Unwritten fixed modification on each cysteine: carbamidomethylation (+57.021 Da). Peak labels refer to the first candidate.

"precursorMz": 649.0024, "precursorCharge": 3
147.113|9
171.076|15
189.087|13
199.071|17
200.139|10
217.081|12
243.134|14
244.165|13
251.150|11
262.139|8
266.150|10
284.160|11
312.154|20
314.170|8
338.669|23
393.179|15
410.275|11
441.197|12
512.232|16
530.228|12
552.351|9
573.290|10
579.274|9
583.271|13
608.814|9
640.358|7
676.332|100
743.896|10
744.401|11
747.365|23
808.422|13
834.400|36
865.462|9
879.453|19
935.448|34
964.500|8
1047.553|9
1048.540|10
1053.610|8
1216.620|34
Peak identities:
  147.113 y1
  189.087 a2
  199.071 b2-18
  200.139 internal AK
  217.081 b2
  243.134 internal LE
  262.139 y2
  266.150 internal PSV-18
  284.160 internal PSV
  312.154 b3-18
  314.170 internal LEA
  338.669 y6^2
  393.179 y3
  410.275 internal KPAI
  441.197 b4-18
  512.232 b5-18
  530.228 internal PSVMD
  579.274 y5
  583.271 b6-18
  608.814 y12^2
  676.332 y6
  743.896 y15^2
  744.401 y15^2+i
  747.365 y7
  808.422 y16^2
  834.400 y8
  879.453 b9-18
  935.448 y9
  1048.540 y10
  1216.620 y12
Proposed peptide: ESLEAAKPAITSAPSVMDK
Chance of being right: 0.99
Mods: none; Elemental formula: C83H141N21O30S; Calculated mass: 1943.9874 Da; Share of listed intensity explained: 85%

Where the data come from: Sample: Nezara viridula. Sample details: material: salivary glands; sex and stage: mature female; extract: soluble protein extract, trypsin digest. Protease: trypsin. Spectrometer: Q Exactive Plus.